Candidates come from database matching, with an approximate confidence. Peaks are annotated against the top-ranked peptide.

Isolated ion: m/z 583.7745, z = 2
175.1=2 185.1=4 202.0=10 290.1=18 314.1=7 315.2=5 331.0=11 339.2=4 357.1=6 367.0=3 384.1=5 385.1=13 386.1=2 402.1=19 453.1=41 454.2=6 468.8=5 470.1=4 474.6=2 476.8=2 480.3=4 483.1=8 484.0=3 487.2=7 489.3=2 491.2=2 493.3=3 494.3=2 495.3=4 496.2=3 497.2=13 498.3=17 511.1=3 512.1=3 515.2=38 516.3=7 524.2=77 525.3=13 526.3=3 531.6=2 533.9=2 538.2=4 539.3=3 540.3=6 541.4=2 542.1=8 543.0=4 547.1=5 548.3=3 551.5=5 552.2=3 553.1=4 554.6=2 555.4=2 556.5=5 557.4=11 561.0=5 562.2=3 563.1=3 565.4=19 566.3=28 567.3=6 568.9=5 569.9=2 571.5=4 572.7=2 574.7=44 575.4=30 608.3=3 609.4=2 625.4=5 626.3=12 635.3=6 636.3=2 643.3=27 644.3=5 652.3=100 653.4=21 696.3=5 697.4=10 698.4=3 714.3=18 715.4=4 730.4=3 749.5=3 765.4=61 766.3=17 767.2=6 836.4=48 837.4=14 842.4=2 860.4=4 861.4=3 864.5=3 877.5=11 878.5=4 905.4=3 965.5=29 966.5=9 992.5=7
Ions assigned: y1 +R at 175.1 | y2 +D at 290.1 | y3 +Y at 453.1 | y4 +A at 524.2 | y5 +Q at 652.3 | y6 +L at 765.4 | y7 +A at 836.4 | y8 +E at 965.5 | b2 +SN at 202.0 | b3 +E at 331.0 | b4 +A at 402.1 | b5 +L at 515.2 | b6 +Q at 643.3 | b7 +A at 714.3 | b8 +Y at 877.5 | b9 +D at 992.5 | y5-NH3 at 635.3 | b2-NH3 at 185.1 | b3-NH3 at 314.1 | b4-H2O at 384.1 | b4-NH3 at 385.1 | b5-H2O at 497.2 | b5-NH3 at 498.3 | b6-NH3 at 626.3 | b7-H2O at 696.3 | b8-NH3 at 860.4 | prec-H2O^2 at 574.7 | b4-NH3 M+1 at 386.1 | y3 M+1 at 454.2 | b5 M+1 at 516.3 | y4 M+1 at 525.3 | y5-NH3 M+1 at 636.3 | b6 M+1 at 644.3 | y5 M+1 at 653.4 | b7 M+1 at 715.4 | y6 M+1 at 766.3 | y7 M+1 at 837.4 | b8-NH3 M+1 at 861.4 | b8 M+1 at 878.5 | y8 M+1 at 966.5
Proposed peptide: SNEALQAYDR
ID confidence: very high
PTMs: none | Calculated mass: 1165.5364 Da | Error: -1.6 ppm | Explained intensity: 71% | Cleavages seen: 8 of 9 | Observed mass: 1165.534 Da

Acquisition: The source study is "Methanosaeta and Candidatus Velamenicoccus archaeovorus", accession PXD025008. Recorded for this sample: run type: fraction series; organism: Methanosaeta and Candidatus Velamenicoccus archaeovorus (enrichment culture); material: cells; medium: methanogenic medium with limonene as carbon source; fraction: gel slice 02. Enzymatic digestion was performed using trypsin. The instrument was LTQ Orbitrap Velos, and the fragmentation method was CID. The fragment scans are low resolution (about ±0.5 m/z).